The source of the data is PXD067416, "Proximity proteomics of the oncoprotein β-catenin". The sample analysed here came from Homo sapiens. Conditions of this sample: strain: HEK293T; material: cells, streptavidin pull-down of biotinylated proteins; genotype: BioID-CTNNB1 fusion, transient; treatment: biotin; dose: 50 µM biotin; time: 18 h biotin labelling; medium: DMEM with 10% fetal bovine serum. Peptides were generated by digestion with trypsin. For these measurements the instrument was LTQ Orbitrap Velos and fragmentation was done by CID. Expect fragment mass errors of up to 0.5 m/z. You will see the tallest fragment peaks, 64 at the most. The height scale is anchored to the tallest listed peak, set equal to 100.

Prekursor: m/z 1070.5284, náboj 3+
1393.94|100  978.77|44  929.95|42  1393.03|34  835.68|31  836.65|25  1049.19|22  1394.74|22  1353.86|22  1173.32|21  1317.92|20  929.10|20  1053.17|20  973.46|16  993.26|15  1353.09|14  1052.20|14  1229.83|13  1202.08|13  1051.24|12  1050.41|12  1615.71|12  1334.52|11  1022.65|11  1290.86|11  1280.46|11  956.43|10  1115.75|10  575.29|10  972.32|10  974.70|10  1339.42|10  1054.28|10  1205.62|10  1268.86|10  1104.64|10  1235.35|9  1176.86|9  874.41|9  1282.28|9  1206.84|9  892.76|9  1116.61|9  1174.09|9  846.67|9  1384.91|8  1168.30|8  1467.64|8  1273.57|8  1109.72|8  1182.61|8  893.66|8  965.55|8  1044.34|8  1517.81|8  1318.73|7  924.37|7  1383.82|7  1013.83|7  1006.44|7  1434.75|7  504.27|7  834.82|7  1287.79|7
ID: GILEESPSEAEDFISGITQTMVEAVAEVEK isolated at M+1
How sure: fairly high
Calculated mass: 3207.5381 Da | Species: Homo sapiens
Fragment matches: {"y4+": 504.27, "y5+": 575.29, "y16++": 846.67, "y8+": 874.41, "b9-H2O+": 924.37, "y9-NH3+": 956.43, "y9+": 973.46, "b20++": 1053.17, "y10+": 1104.64, "b21-H2O++": 1109.72, "b22++": 1168.30, "y11+": 1205.62, "y24++": 1290.86, "b25++": 1317.92, "y25++": 1334.52, "b26++": 1353.09, "y13+": 1434.75, "b28++": 1467.64, "b14+": 1517.81}